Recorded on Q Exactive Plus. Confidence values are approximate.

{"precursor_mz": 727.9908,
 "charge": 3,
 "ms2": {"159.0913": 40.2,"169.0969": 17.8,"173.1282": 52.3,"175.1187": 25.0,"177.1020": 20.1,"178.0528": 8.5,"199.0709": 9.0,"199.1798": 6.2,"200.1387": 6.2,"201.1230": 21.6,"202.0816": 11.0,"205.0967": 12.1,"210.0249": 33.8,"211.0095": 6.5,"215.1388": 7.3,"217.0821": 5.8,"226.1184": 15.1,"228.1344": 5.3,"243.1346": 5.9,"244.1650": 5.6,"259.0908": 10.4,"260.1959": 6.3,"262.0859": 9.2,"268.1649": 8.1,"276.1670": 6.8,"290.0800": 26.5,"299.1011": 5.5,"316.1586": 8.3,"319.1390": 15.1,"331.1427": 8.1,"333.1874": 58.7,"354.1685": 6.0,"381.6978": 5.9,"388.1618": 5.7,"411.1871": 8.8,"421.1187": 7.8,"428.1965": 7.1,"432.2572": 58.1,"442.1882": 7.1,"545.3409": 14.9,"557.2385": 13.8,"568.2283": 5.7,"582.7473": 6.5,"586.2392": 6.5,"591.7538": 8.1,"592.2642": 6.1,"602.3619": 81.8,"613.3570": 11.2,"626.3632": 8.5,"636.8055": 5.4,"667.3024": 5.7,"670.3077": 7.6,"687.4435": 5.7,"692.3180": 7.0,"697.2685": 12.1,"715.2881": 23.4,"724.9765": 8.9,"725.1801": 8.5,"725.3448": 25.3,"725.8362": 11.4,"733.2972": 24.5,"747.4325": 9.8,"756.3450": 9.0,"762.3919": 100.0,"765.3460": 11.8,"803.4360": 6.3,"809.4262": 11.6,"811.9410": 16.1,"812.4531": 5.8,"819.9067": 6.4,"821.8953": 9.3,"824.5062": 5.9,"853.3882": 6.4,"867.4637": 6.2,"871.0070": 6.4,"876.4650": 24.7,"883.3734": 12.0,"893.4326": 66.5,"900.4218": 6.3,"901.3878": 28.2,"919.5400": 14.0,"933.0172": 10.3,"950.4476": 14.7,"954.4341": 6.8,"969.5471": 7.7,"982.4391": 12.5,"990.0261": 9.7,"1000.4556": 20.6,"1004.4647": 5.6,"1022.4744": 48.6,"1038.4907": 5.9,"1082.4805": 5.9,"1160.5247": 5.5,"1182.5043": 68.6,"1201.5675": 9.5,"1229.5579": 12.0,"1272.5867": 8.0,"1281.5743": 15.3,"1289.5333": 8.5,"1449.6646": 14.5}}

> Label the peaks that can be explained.
175.1187 (y1 +R); 276.1670 (y2 +T); 333.1874 (y3 +G); 432.2572 (y4 +V); 545.3409 (y5 +I); 602.3619 (y6 +G); 762.3919 (y7 +C[Carbamidomethyl]); 381.6978 (y7++); 893.4326 (y8 +M); 1022.4744 (y9 +E); 1182.5043 (y10 +C[Carbamidomethyl]); 591.7538 (y10++); 1281.5743 (y11 +V); 1449.6646 (y13 +PA); 201.1230 (b2 +SL); 733.2972 (b8); 901.3878 (b10 +PA); 1000.4556 (b11 +V); 1289.5333 (b13 +C[Carbamidomethyl]E); 1004.4647 (y9-H2O); 582.7473 (y10-H2O++); 442.1882 (b5-H2O); 715.2881 (b8-H2O); 883.3734 (b10-H2O); 982.4391 (b11-H2O); 173.1282 (a2); 169.0969 (internal-PA); 199.0709 (internal-SE-H2O); 202.0816 (internal-GSG); 217.0821 (internal-SE); 262.0859 (internal-C[Carbamidomethyl]E-CO); 268.1649 (internal-PAV); 290.0800 (internal-C[Carbamidomethyl]E); 331.1427 (internal-AVC[Carbamidomethyl]); 421.1187 (internal-C[Carbamidomethyl]EM); 428.1965 (internal-PAVC[Carbamidomethyl]); 557.2385 (internal-PAVC[Carbamidomethyl]E); 592.2642 (y10++ 13C)

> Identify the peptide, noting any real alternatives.
* SLDGSGSEPAVC[Carbamidomethyl]EMC[Carbamidomethyl]GIVGTR (99%)

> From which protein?
Lethal(3)malignant brain tumor-like protein 2 (L3mbtl2, P59178), residues 79 to 99.

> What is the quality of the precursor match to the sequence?
From the calculated m/z, 727.9906, an error of +0.2 ppm follows.

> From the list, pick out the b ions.
b2, b8, b10, b11 and b13.